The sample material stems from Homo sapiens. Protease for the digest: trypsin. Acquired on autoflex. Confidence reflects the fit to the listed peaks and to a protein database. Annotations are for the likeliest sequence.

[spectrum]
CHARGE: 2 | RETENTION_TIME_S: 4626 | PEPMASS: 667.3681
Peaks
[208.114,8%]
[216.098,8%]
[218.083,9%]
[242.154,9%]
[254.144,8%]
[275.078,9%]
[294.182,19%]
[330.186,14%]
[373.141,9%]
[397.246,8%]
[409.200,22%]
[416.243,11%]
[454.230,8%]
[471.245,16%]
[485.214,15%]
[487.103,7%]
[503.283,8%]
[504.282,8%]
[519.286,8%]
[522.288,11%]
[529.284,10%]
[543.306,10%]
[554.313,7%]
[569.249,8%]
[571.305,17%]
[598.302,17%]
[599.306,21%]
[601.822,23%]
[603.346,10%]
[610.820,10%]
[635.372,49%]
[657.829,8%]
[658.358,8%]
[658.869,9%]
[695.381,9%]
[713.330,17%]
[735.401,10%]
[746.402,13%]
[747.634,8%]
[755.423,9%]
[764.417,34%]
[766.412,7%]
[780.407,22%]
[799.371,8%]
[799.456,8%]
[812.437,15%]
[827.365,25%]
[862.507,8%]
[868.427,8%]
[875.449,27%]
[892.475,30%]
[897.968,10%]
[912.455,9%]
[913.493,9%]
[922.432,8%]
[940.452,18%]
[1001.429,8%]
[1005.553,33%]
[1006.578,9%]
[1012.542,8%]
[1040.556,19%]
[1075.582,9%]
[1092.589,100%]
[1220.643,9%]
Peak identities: 294.182 is y2 +FK, 409.200 is y3 +D, 522.288 is y4 +L, 635.372 is y5 +L, 764.417 is y6 +E, 892.475 is y7 +Q, 1005.553 is y8 +L, 503.283 is y8(2+), 1092.589 is y9 +S, 1220.643 is y10 +Q, 610.820 is y10(2+), 242.154 is b2 +IQ, 812.437 is b7, 1040.556 is b9 +LD, 504.282 is y4-H2O, 746.402 is y6-H2O, 875.449 is y7-NH3, 1075.582 is y9-NH3, 601.822 is y10-H2O(2+), 658.358 is prec-H2O(2+), 216.098 is int(QS), 471.245 is int(ELLD)
What it could be:
1. IQSLQELLDFK - 0.99
PTMs: none
Molecular formula: C61H100N14O19
Monoisotopic mass: 1332.7289 Da
Mass error: -5.4 ppm
Intensity explained: 52%
Cleavages seen: 9 of 10
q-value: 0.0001
Neutral mass: 1332.722 Da